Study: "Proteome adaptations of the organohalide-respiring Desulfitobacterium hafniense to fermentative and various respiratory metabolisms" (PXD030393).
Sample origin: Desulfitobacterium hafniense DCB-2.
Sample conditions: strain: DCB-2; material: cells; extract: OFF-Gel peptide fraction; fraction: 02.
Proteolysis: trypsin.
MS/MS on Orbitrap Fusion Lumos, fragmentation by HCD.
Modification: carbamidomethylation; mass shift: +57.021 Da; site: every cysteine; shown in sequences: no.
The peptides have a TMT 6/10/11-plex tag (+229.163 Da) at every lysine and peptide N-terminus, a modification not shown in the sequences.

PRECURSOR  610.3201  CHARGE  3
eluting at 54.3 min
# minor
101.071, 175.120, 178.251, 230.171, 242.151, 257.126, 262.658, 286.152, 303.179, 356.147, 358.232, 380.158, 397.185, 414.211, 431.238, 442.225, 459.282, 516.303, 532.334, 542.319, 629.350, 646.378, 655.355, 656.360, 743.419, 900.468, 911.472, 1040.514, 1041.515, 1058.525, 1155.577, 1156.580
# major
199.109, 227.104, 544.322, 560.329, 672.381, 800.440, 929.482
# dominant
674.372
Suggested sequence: QTTNPEEGAQLQQR
Estimated probability: 99%
Modifications: only the fixed ones | Calculated mass: 1827.9278 Da | Explained intensity: 92% | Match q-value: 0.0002 | Organism: Desulfitobacterium hafniense | Precursor neutral mass: 1827.938 Da | Residues whose order the peaks leave open: none
Peaks accounted for: imm Q 101.071, y_1 175.120, int(PE-CO) 199.109, int(PE) 227.104, cleaved tag 230.171, int(QL) 242.151, int(QQ) 257.126, y_2-NH3 286.152, y_2 303.179, int(PEE) 356.147, b_1 358.232, y_3-NH3 414.211, y_3 431.238, b_2 459.282, a_3 532.334, b_3-H2O 542.319, y_4 544.322, b_3 560.329, a_4 646.378, y_5-NH3 655.355, b_4-H2O 656.360, y_5 672.381, b_4 674.372, y_6 743.419, y_7 800.440, b_6 900.468, y_8-H2O 911.472, y_8 929.482, y_9-H2O 1040.514, y_9-H2O iso1 1041.515, y_9 1058.525, y_10 1155.577, y_10 iso1 1156.580